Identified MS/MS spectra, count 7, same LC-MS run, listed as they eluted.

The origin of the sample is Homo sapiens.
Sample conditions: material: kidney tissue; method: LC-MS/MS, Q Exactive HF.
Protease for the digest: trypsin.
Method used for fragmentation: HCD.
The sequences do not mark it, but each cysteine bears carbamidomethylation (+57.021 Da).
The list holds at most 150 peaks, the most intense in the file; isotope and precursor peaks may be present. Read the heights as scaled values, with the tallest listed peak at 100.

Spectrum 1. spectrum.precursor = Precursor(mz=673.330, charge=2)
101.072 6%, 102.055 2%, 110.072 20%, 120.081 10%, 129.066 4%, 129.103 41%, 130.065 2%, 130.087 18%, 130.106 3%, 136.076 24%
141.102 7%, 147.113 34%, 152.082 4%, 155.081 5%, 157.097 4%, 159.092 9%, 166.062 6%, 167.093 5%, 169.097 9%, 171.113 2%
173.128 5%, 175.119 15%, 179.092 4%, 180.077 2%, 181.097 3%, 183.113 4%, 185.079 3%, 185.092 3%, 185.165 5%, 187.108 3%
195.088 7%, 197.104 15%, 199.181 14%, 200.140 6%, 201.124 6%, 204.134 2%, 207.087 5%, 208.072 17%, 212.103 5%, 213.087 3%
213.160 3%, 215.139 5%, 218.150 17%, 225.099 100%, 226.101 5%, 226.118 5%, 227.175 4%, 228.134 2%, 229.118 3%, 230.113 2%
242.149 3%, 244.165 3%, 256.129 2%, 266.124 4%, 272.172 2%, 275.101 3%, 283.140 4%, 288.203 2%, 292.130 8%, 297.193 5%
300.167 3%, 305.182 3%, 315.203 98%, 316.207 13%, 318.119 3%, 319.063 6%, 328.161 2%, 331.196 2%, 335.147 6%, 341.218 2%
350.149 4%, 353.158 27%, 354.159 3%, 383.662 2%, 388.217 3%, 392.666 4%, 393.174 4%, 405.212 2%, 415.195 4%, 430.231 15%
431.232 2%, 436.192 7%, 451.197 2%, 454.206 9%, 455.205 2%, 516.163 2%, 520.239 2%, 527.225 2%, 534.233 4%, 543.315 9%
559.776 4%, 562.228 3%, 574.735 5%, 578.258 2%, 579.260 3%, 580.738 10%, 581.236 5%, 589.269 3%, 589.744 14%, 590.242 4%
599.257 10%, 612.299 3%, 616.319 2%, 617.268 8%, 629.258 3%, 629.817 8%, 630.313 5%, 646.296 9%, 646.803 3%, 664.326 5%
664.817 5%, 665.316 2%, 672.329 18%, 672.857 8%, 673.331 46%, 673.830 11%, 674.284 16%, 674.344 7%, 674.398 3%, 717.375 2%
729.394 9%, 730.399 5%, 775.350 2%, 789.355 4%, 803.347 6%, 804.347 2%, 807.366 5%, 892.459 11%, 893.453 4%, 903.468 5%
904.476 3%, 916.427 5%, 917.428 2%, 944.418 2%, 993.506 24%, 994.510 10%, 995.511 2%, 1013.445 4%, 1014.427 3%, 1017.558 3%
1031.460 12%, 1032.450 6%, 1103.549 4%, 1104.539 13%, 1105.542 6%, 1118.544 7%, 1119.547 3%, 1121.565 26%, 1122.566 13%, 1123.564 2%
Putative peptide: SHQTYWLDPAK, probability 0.99
Annotation:
- 101.072: Q immonium
- 110.072: H immonium
- 129.103: y1-H2O
- 130.087: y1-NH3
- 130.106: y1-H2O isotope
- 136.076: Y immonium
- 141.102: internal PA-CO
- 147.113: y1
- 159.092: W immonium
- 169.097: internal PA
- 185.092: internal DP-CO
- 197.104: a2
- 200.140: y2-H2O
- 201.124: y2-NH3
- 207.087: b2-H2O
- 212.103: internal QT-H2O
- 213.087: internal DP
- 218.150: y2
- 225.099: b2
- 226.101: b2 isotope
- 229.118: internal LD
- 230.113: internal QT
- 266.124: internal HQ
- 297.193: y3-H2O
- 315.203: y3
- 316.207: y3 isotope
- 335.147: b3-H2O
- 350.149: internal YW
- 353.158: b3
- 354.159: b3 isotope
- 393.174: b6-H2O++
- 430.231: y4
- 431.232: y4 isotope
- 436.192: b4-H2O
- 451.197: internal TYW
- 454.206: b4
- 455.205: b4 isotope
- 543.315: y5
- 578.258: internal YWLD
- 579.260: internal QTYW
- 599.257: b5-H2O
- 617.268: b5
- 629.817: y10++
- 630.313: y10++ isotope
- 664.326: parent-H2O++
- 664.817: parent-NH3++
- 665.316: parent-NH3++ isotope
- 673.331: parent++
- 673.830: parent++ isotope
- 729.394: y6
- 730.399: y6 isotope
- 775.350: a6
- 803.347: b6
- 804.347: b6 isotope
- 892.459: y7
- 916.427: b7
- 917.428: b7 isotope
- 993.506: y8
- 994.510: y8 isotope
- 995.511: y8 2nd isotope
- 1013.445: b8-H2O
- 1014.427: b8-NH3
- 1031.460: b8
- 1103.549: y9-H2O
- 1104.539: y9-NH3
- 1105.542: y9-NH3 isotope
- 1121.565: y9
- 1122.566: y9 isotope
- 1123.564: y9 2nd isotope

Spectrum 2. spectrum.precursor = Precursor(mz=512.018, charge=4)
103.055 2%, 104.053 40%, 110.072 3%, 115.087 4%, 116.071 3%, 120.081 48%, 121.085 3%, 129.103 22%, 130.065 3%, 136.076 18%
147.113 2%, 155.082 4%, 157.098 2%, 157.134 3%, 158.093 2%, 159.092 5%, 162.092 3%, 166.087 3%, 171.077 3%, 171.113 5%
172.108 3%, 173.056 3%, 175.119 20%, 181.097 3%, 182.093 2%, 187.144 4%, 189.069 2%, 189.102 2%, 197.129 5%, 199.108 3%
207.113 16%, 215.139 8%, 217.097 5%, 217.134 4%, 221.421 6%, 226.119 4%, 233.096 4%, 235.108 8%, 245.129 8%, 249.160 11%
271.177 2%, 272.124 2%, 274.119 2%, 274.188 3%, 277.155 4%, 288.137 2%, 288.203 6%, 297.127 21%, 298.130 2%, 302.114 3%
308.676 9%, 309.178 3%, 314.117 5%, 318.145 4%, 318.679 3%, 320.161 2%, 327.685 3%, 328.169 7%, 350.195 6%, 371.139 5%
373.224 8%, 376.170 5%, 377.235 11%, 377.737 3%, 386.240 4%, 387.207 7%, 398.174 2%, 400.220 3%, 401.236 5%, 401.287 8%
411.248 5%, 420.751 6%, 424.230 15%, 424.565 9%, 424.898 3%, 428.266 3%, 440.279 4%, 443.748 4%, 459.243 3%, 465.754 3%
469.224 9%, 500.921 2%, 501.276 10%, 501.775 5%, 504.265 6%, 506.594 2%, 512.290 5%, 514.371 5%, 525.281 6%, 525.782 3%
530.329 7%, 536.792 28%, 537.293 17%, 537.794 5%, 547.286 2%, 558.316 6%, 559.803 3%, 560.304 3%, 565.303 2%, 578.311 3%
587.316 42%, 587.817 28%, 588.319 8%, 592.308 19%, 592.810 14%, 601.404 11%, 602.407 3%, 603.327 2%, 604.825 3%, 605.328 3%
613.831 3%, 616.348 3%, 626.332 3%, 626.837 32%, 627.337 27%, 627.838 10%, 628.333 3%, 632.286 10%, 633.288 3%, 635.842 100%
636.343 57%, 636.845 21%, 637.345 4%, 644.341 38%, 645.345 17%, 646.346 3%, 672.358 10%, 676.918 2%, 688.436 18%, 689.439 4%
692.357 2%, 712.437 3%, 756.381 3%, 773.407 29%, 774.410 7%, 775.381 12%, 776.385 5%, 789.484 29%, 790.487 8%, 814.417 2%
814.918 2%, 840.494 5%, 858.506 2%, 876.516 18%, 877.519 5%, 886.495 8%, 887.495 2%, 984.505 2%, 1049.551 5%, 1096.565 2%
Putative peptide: N(deam)GVKPFMPTAAERDEILR, probability 0.99
Annotation:
- 104.053: M immonium
- 120.081: F immonium
- 121.085: F immonium isotope
- 129.103: internal GV-CO
- 157.098: internal GV
- 158.093: y1-NH3
- 171.113: internal PT-CO
- 173.056: b2
- 175.119: y1
- 181.097: internal PT-H2O
- 199.108: internal PT
- 217.134: internal PF-CO
- 245.129: internal PF
- 271.177: y2-NH3
- 272.124: b3
- 288.203: y2
- 373.224: internal KPF
- 376.170: internal PFM
- 400.220: b4
- 401.236: y6++
- 401.287: y3
- 424.230: y11+++
- 424.565: y11+++ isotope
- 424.898: y11+++ 2nd isotope
- 465.754: y7++
- 501.276: y8++
- 501.775: y8++ isotope
- 504.265: internal KPFM
- 530.329: y4
- 536.792: y9++
- 537.293: y9++ isotope
- 537.794: y9++ 2nd isotope
- 578.311: y10-H2O++
- 587.316: y10++
- 587.817: y10++ isotope
- 588.319: y10++ 2nd isotope
- 616.348: a6
- 626.332: b6-H2O
- 626.837: y11-H2O++
- 627.337: y11-H2O++ isotope
- 627.838: y11-H2O++ 2nd isotope
- 628.333: y11-H2O++ 3rd isotope
- 635.842: y11++
- 636.343: y11++ isotope
- 636.845: y11++ 2nd isotope
- 637.345: y11++ 3rd isotope
- 644.341: b6
- 645.345: b6 isotope
- 646.346: b6 2nd isotope
- 692.357: y12-H2O++
- 775.381: b7
- 776.385: b7 isotope
- 814.417: y14-H2O++
- 814.918: y14-H2O++ isotope
- 984.505: y8-NH3

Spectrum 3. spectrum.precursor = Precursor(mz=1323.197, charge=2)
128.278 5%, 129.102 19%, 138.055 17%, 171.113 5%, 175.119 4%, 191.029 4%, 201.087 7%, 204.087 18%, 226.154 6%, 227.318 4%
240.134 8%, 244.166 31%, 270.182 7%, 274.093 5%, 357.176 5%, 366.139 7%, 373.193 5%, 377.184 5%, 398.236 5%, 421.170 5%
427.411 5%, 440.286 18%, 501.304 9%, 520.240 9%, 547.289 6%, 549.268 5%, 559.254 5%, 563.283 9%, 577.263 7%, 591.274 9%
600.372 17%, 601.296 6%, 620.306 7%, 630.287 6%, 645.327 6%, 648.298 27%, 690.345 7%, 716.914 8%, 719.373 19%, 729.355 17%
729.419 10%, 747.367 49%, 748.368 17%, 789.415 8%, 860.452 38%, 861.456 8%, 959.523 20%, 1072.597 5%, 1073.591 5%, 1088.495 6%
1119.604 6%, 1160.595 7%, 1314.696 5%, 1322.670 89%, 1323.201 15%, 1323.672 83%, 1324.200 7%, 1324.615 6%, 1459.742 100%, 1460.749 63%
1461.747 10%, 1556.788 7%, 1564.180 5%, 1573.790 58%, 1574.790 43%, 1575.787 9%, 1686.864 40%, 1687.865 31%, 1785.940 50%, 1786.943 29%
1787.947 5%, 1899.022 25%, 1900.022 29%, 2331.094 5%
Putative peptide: AVAEGYGVIVLNPNENYIEVEKPK, probability 0.99
Annotation:
- 129.102: y1-H2O
- 171.113: b2
- 201.087: internal AE
- 226.154: y2-H2O
- 244.166: y2
- 270.182: internal GVI
- 357.176: internal VAEG
- 377.184: internal GYGV
- 421.170: internal AEGY
- 440.286: internal IVLN
- 501.304: y4
- 520.240: internal ENYI
- 563.283: a6
- 591.274: b6
- 600.372: y5
- 620.306: a7
- 630.287: b7-H2O
- 648.298: b7
- 719.373: a8
- 729.355: b8-H2O
- 729.419: y6
- 747.367: b8
- 748.368: b8 isotope
- 860.452: b9
- 861.456: b9 isotope
- 959.523: b10
- 1072.597: b11
- 1119.604: y9
- 1323.201: parent++
- 1459.742: y12
- 1460.749: y12 isotope
- 1461.747: y12 2nd isotope
- 1573.790: y13
- 1574.790: y13 isotope
- 1575.787: y13 2nd isotope
- 1686.864: y14
- 1687.865: y14 isotope
- 1785.940: y15
- 1786.943: y15 isotope
- 1787.947: y15 2nd isotope
- 1899.022: y16
- 1900.022: y16 isotope

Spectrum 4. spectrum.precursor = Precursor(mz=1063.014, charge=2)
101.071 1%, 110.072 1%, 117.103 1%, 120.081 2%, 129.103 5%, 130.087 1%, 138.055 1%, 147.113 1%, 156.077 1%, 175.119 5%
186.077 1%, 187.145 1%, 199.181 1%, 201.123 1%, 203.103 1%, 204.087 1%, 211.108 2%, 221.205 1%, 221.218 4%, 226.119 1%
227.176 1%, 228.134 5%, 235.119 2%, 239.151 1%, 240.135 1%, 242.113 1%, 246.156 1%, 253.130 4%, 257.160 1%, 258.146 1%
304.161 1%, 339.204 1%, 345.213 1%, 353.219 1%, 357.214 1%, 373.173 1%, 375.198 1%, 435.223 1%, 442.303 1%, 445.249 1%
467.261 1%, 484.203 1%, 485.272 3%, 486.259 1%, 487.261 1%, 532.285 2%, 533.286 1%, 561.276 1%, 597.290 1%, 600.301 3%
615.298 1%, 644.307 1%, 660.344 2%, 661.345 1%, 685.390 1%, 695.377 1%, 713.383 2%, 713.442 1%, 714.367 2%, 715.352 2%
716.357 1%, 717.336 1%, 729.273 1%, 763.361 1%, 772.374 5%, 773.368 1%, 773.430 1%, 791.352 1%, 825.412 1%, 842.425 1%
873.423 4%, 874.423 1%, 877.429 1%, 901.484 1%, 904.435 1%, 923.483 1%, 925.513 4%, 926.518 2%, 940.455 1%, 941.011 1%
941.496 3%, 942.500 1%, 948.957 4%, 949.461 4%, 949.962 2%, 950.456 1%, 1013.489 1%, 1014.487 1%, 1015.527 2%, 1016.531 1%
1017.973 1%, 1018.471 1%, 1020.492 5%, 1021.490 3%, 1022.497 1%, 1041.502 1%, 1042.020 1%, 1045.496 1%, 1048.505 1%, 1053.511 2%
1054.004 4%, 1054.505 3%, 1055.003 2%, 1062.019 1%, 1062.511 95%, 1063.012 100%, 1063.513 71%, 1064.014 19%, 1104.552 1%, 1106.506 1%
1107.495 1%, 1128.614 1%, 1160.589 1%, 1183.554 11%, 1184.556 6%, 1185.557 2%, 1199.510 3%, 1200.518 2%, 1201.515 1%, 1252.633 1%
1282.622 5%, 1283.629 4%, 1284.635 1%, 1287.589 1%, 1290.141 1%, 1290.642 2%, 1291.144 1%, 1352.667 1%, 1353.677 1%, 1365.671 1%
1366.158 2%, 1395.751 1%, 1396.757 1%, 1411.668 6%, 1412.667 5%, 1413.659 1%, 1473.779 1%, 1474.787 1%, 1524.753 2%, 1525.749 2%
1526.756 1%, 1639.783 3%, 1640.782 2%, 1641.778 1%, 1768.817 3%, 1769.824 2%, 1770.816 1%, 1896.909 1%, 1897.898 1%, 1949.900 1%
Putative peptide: VQKEDIEVYFTGPGWEAR selected as M+1, probability 0.90
Annotation:
- 101.071: Q immonium
- 120.081: F immonium
- 175.119: y1
- 211.108: b2-NH3
- 228.134: b2
- 240.135: internal KE-H2O
- 246.156: y2
- 257.160: internal QK
- 258.146: internal KE
- 339.204: b3-NH3
- 373.173: internal KED
- 375.198: y3
- 467.261: b4-H2O
- 485.272: b4
- 486.259: internal KEDI
- 487.261: internal KEDI isotope
- 561.276: y4
- 600.301: b5
- 685.390: a6
- 695.377: b6-H2O
- 713.383: b6
- 715.352: y6
- 716.357: y6 isotope
- 772.374: y7
- 842.425: b7
- 873.423: y8
- 874.423: y8 isotope
- 923.483: b8-H2O
- 940.455: y16-NH3++
- 941.496: b8
- 942.500: b8 isotope
- 948.957: y16++
- 949.461: y16++ isotope
- 949.962: y16++ 2nd isotope
- 950.456: y16++ 3rd isotope
- 1020.492: y9
- 1021.490: y9 isotope
- 1022.497: y9 2nd isotope
- 1053.511: parent-H2O++
- 1054.004: parent-NH3++
- 1054.505: parent-NH3++ isotope
- 1055.003: parent-NH3++ 2nd isotope
- 1104.552: b9
- 1183.554: y10
- 1184.556: y10 isotope
- 1185.557: y10 2nd isotope
- 1282.622: y11
- 1283.629: y11 isotope
- 1284.635: y11 2nd isotope
- 1352.667: b11
- 1353.677: b11 isotope
- 1411.668: y12
- 1412.667: y12 isotope
- 1413.659: y12 2nd isotope
- 1524.753: y13
- 1525.749: y13 isotope
- 1526.756: y13 2nd isotope
- 1639.783: y14
- 1640.782: y14 isotope
- 1641.778: y14 2nd isotope
- 1768.817: y15
- 1769.824: y15 isotope
- 1770.816: y15 2nd isotope
- 1896.909: y16
- 1897.898: y16 isotope

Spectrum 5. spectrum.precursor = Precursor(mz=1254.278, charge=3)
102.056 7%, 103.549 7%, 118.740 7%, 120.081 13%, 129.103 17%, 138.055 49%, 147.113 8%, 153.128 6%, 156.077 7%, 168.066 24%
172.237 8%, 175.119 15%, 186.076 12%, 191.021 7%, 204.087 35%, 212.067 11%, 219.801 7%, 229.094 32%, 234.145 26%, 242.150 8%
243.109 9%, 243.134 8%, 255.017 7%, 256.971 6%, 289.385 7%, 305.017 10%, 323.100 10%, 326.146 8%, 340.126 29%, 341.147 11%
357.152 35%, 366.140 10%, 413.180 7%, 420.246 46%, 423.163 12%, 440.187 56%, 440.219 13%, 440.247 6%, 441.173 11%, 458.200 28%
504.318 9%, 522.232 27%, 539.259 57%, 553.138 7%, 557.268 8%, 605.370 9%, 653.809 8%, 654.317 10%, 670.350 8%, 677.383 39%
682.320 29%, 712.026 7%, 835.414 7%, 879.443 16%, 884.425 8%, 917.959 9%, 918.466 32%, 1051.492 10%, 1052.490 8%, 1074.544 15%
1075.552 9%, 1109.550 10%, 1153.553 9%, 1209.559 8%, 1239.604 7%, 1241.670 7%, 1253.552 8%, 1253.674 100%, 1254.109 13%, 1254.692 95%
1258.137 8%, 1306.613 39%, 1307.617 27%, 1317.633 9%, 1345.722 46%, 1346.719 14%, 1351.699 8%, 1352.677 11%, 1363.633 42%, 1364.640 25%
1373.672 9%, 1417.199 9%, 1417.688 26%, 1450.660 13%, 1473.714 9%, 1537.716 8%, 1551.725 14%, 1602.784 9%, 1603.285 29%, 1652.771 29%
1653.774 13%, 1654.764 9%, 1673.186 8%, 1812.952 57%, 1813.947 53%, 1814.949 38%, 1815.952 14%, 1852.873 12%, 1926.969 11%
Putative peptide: NNQTVLEQSIETTNHVVSITTSGPGTGDSDSGISVSK selected as M+1, probability 0.90
Annotation:
- 102.056: E immonium
- 129.103: y1-H2O
- 147.113: y1
- 212.067: b2-NH3
- 229.094: b2
- 234.145: y2
- 243.109: internal NQ
- 243.134: internal LE
- 340.126: b3-NH3
- 357.152: b3
- 420.246: y4
- 440.187: b4-H2O
- 441.173: b4-NH3
- 458.200: b4
- 539.259: b5-H2O
- 557.268: b5
- 653.809: y14++
- 670.350: b6
- 677.383: y7
- 682.320: y15++
- 879.443: y9
- 1051.492: y11
- 1052.490: y11 isotope
- 1109.550: b10-H2O
- 1209.559: y13
- 1306.613: y14
- 1307.617: y14 isotope
- 1363.633: y15
- 1364.640: y15 isotope
- 1373.672: y28++
- 1417.199: y29++
- 1417.688: y29++ isotope
- 1450.660: y16
- 1551.725: y17
- 1652.771: y18
- 1653.774: y18 isotope
- 1654.764: y18 2nd isotope
- 1852.873: y20

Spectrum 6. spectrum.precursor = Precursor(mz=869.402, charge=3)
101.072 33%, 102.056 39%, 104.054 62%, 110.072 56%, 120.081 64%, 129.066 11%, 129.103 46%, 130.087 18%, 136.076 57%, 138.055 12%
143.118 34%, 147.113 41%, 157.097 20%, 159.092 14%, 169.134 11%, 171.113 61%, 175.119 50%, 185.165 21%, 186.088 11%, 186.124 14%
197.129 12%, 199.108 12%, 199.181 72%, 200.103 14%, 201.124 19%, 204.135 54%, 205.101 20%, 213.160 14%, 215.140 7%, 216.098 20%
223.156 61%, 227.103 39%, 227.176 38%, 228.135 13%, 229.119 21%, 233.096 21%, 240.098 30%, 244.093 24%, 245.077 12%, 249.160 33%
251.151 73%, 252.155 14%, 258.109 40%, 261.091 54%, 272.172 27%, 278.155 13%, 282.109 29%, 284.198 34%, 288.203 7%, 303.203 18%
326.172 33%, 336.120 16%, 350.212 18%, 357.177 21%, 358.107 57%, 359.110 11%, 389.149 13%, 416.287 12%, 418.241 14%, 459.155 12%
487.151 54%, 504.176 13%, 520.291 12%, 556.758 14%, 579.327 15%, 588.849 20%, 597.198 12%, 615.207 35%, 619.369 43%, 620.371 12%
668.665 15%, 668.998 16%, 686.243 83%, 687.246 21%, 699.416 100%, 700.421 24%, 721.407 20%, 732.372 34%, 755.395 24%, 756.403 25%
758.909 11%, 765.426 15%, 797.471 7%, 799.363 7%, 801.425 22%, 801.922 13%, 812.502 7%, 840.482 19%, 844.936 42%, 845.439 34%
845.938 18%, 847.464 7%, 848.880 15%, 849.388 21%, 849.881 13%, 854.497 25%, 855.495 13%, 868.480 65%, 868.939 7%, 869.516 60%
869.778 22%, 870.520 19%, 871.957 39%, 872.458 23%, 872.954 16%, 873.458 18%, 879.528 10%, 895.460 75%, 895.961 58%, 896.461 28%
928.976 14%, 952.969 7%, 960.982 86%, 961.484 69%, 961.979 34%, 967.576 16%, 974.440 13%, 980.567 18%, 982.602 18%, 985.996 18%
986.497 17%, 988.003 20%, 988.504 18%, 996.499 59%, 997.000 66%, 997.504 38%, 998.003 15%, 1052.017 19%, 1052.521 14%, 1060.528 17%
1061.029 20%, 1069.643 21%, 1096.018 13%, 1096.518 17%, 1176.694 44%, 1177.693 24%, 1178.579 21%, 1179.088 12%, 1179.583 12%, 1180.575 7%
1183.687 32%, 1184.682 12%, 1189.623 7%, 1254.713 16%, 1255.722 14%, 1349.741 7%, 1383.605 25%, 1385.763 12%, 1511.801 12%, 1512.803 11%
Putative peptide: (pyro)-QDMEQAMTSSEMANSLGLPALKDR, probability 0.99
Annotation:
- 101.072: Q immonium
- 102.056: E immonium
- 104.054: M immonium
- 175.119: y1
- 284.198: internal LGL
- 350.212: y6++
- 358.107: b3
- 359.110: b3 isotope
- 389.149: internal MEQ
- 418.241: y3
- 459.155: a4
- 487.151: b4
- 504.176: internal DMEQ
- 597.198: b5-H2O
- 615.207: b5
- 686.243: b6
- 687.246: b6 isotope
- 699.416: y6
- 700.421: y6 isotope
- 801.425: y15++
- 801.922: y15++ isotope
- 812.502: y7
- 844.936: y16++
- 845.439: y16++ isotope
- 845.938: y16++ 2nd isotope
- 895.460: y17++
- 895.961: y17++ isotope
- 896.461: y17++ 2nd isotope
- 960.982: y18++
- 961.484: y18++ isotope
- 961.979: y18++ 2nd isotope
- 982.602: y9
- 996.499: y19++
- 997.000: y19++ isotope
- 997.504: y19++ 2nd isotope
- 998.003: y19++ 3rd isotope
- 1052.017: y20-NH3++
- 1052.521: y20-NH3++ isotope
- 1060.528: y20++
- 1061.029: y20++ isotope
- 1069.643: y10
- 1183.687: y11
- 1184.682: y11 isotope
- 1254.713: y12
- 1255.722: y12 isotope
- 1385.763: y13

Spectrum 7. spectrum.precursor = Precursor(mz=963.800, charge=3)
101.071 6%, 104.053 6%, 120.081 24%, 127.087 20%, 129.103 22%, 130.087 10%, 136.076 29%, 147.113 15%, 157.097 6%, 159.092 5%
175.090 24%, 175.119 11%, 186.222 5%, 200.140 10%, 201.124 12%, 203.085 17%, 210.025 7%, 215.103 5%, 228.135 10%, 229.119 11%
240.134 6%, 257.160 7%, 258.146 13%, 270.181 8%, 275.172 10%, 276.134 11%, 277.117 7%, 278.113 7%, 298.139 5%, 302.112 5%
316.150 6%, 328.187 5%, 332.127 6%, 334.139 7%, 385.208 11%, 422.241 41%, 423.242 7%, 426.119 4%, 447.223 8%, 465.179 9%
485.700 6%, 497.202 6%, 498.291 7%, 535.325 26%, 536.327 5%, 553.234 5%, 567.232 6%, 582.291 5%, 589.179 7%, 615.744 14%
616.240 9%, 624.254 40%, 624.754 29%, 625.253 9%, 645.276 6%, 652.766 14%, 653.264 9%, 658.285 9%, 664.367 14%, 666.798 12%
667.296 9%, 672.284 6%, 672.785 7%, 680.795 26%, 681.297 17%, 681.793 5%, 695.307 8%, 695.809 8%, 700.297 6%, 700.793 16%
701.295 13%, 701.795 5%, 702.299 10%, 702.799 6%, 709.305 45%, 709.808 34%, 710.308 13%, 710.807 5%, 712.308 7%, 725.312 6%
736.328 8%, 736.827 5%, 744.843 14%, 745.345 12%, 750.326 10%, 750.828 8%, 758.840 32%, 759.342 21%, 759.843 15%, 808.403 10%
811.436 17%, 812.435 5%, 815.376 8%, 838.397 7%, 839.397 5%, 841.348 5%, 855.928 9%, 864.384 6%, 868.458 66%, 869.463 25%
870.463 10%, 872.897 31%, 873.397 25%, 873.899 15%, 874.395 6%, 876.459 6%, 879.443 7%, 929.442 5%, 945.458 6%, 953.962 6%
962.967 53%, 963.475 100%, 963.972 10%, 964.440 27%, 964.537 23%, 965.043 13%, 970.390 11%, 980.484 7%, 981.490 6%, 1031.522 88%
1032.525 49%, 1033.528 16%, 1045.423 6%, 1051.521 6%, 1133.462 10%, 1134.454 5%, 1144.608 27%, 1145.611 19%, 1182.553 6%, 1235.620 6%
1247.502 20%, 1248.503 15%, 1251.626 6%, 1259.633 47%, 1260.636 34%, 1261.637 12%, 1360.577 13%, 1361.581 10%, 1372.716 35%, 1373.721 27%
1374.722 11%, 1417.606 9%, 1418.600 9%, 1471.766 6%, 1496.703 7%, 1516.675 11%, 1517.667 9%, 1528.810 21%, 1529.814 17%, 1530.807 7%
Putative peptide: AMEKDHEEYNIGVLDIYGFEIFQK selected as M+1, probability 0.90
Annotation:
- 101.071: Q immonium
- 104.053: M immonium
- 120.081: F immonium
- 129.103: y1-H2O
- 130.087: y1-NH3
- 136.076: Y immonium
- 147.113: y1
- 157.097: internal GV
- 175.090: a2
- 200.140: internal NI-CO
- 201.124: internal LD-CO
- 203.085: b2
- 228.135: internal NI
- 229.119: internal LD
- 257.160: y2-H2O
- 258.146: y2-NH3
- 270.181: internal IGV
- 275.172: y2
- 276.134: internal FQ
- 277.117: internal FE
- 278.113: internal YN
- 328.187: internal VLD
- 332.127: b3
- 334.139: internal GFE
- 385.208: internal GVLD
- 422.241: y3
- 423.242: y3 isotope
- 447.223: internal GFEI
- 485.700: b8++
- 497.202: internal YGFE
- 535.325: y4
- 536.327: y4 isotope
- 567.232: b9++
- 615.744: b10-NH3++
- 616.240: b10-NH3++ isotope
- 624.254: b10++
- 624.754: b10++ isotope
- 625.253: b10++ 2nd isotope
- 664.367: y5
- 672.284: b11-NH3++
- 672.785: b11-NH3++ isotope
- 680.795: b11++
- 681.297: b11++ isotope
- 681.793: b11++ 2nd isotope
- 700.297: b12-H2O++
- 700.793: b12-NH3++
- 701.295: b12-NH3++ isotope
- 701.795: b12-NH3++ 2nd isotope
- 709.305: b12++
- 709.808: b12++ isotope
- 710.308: b12++ 2nd isotope
- 710.807: b12++ 3rd isotope
- 712.308: b6
- 750.326: b13-NH3++
- 750.828: b13-NH3++ isotope
- 758.840: b13++
- 759.342: b13++ isotope
- 759.843: b13++ 2nd isotope
- 811.436: y6
- 812.435: y6 isotope
- 815.376: b14++
- 841.348: b7
- 864.384: b15-NH3++
- 868.458: y7
- 869.463: y7 isotope
- 870.463: y7 2nd isotope
- 872.897: b15++
- 873.397: b15++ isotope
- 873.899: b15++ 2nd isotope
- 874.395: b15++ 3rd isotope
- 929.442: b16++
- 970.390: b8
- 1031.522: y8
- 1032.525: y8 isotope
- 1033.528: y8 2nd isotope
- 1133.462: b9
- 1144.608: y9
- 1145.611: y9 isotope
- 1247.502: b10
- 1248.503: b10 isotope
- 1259.633: y10
- 1260.636: y10 isotope
- 1261.637: y10 2nd isotope
- 1360.577: b11
- 1361.581: b11 isotope
- 1372.716: y11
- 1373.721: y11 isotope
- 1374.722: y11 2nd isotope
- 1417.606: b12
- 1418.600: b12 isotope
- 1516.675: b13
- 1517.667: b13 isotope
- 1528.810: y13
- 1529.814: y13 isotope
- 1530.807: y13 2nd isotope